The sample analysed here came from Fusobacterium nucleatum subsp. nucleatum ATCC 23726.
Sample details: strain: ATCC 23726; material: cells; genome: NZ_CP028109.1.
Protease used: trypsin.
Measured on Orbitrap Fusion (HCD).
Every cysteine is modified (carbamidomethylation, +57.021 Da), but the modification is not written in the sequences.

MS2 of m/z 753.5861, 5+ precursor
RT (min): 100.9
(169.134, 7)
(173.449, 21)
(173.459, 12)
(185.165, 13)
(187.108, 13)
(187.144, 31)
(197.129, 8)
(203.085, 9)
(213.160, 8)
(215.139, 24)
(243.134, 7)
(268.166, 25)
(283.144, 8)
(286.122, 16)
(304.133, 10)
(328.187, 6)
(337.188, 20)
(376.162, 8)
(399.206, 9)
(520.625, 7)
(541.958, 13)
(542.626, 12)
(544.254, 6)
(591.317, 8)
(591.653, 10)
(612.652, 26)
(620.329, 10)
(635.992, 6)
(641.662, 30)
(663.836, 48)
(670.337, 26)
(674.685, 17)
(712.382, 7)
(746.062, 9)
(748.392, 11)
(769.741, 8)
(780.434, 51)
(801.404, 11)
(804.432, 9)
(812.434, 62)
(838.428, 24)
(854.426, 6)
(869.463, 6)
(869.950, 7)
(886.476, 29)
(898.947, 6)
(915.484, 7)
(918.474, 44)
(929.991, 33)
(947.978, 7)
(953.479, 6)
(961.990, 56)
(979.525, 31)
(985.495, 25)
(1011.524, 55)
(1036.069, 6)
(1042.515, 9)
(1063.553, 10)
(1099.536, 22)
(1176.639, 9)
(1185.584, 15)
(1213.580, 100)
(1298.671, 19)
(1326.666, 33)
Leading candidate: [Gln->pyro-Glu]-QLGMTRPAFGGNLMATIVSPDHRPQMATVRPGVM[Oxidation]K (confidence 60%) or [Gln->pyro-Glu]-QLGMTRPAFGGNLMATIVSPDHRPQM[Oxidation]ATVRPGVMK (confidence 30%)
Source protein: Electron transfer flavoprotein FAD-binding domain protein (etfA, D5RDU7)
Residues: 191-225
Protein's organism: Fusobacterium nucleatum
Observed mass: 3762.894 Da
Labelled peaks for the first candidate: int(IV-CO) at 185.165; int(VS) at 187.108; int(TI-CO) at 187.144; a2 at 197.129; int(MA) at 203.085; int(IV) at 213.160; int(TI) at 215.139; int(MAT-H2O) at 286.122; int(MAT) at 304.133; int(FGGN) at 376.162; y14+++ at 541.958; int(PAFGGN) at 544.254; y16+++ at 612.652; y17+++ at 641.662; b13++ at 663.836; b6 at 670.337; y18+++ at 674.685; y19+++ at 712.382; y20+++ at 746.062; y21+++ at 769.741; y14-CH4SO++ at 780.434; y14++ at 812.434; b8 at 838.428; y15++ at 869.950; y8-NH3 at 886.476; y16++ at 918.474; y17-CH4SO++ at 929.991; y17-NH3++ at 953.479; y17++ at 961.990; y18-CH4SO++ at 979.525; b9 at 985.495; y18++ at 1011.524; b10 at 1042.515; b11 at 1099.536; a12 at 1185.584; b12 at 1213.580; a13 at 1298.671; b13 at 1326.666